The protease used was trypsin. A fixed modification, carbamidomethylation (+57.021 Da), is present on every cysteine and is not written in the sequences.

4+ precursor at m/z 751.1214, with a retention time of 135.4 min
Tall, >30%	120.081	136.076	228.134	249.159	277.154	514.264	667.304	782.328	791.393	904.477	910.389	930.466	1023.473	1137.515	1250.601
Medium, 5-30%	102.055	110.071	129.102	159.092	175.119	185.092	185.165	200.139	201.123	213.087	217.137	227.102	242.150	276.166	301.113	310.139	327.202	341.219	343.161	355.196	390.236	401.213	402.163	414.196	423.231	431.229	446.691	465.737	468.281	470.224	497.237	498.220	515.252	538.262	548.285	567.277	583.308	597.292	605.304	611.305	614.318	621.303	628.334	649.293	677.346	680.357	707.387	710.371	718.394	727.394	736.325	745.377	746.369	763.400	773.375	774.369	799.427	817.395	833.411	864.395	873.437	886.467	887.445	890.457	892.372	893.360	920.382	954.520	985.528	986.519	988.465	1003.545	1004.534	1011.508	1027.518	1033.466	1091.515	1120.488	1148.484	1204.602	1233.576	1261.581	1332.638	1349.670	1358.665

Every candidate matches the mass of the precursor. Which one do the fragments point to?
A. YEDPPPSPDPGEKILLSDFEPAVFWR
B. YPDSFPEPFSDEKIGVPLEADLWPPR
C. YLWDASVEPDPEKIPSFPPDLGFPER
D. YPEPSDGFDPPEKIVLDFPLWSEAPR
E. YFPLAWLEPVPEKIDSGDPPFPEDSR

C

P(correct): 99%
Peaks accounted for:
y1 175.119
y3 401.213
y4 548.285
y5 605.304
y6 718.394
y7 833.411
y8 930.466
y8^2 465.737
y9 1027.518
y9^2 514.264
y12 1358.665
b2 277.154
b5 649.293
b6 736.325
b24^2 1349.670
y16-18^2 904.477
b7-18 817.395
a2 249.159
a5 621.303
int PDP 310.139
int PEK 355.196
int PEKI 468.281
int DPEK 470.224
int PDPEK 567.277
int PDPEKI 680.357
immonium E 102.055
immonium F 120.081
immonium Y 136.076
immonium W 159.092